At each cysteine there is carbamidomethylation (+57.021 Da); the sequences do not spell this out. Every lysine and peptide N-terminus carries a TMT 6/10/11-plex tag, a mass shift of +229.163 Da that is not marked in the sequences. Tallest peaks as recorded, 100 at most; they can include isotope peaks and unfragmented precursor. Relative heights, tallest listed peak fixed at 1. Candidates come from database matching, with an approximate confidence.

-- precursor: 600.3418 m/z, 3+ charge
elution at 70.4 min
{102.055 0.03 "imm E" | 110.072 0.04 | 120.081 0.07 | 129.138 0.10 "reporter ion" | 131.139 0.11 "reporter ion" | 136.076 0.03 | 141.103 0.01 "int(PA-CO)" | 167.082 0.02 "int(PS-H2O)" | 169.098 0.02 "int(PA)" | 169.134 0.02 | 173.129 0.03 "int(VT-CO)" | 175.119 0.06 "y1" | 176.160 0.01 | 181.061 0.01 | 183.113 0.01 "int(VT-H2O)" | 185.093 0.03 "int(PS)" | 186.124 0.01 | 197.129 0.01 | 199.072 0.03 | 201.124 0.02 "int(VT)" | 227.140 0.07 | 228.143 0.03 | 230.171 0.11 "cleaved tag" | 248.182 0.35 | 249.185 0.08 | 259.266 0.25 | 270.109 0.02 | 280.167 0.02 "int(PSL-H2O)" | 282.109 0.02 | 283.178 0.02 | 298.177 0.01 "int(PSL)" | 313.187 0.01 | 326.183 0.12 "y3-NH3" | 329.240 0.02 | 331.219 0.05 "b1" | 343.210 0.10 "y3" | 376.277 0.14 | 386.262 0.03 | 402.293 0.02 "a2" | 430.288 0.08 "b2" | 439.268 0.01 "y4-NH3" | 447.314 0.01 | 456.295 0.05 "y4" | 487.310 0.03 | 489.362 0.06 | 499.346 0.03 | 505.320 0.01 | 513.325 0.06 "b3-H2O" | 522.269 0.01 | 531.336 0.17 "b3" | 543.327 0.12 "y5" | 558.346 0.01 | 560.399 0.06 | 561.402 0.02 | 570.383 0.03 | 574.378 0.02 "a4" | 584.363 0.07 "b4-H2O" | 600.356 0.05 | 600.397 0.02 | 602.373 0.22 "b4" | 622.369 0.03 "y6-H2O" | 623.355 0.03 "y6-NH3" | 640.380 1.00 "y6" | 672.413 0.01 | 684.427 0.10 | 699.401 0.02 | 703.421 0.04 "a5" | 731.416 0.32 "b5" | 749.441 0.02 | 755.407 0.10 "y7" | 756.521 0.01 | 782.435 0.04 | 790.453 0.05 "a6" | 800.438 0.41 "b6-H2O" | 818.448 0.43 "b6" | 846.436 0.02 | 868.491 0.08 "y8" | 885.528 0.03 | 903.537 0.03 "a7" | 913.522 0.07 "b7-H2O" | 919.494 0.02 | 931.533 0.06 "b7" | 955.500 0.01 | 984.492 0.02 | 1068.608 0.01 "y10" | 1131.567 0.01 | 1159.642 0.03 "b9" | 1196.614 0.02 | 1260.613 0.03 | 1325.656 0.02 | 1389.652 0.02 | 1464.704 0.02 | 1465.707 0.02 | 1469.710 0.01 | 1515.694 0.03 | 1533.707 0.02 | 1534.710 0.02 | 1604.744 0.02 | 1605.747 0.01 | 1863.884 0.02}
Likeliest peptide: TVTAESILDPSLPAR
Confidence: 65%
Not ruled out: TVTAESLLDPSLPAR, 30%
These differ only by I and L, which have the same mass.
Measured neutral mass: 1798.004 Da

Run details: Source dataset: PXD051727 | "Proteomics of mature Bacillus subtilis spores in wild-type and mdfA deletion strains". Species sampled: Bacillus subtilis PY79. Experimental condition: strain: PY79; material: mature spores; extract: high pH reversed-phase peptide fraction; fraction: 4. Protein digestion was performed with trypsin. Recorded on Orbitrap Fusion.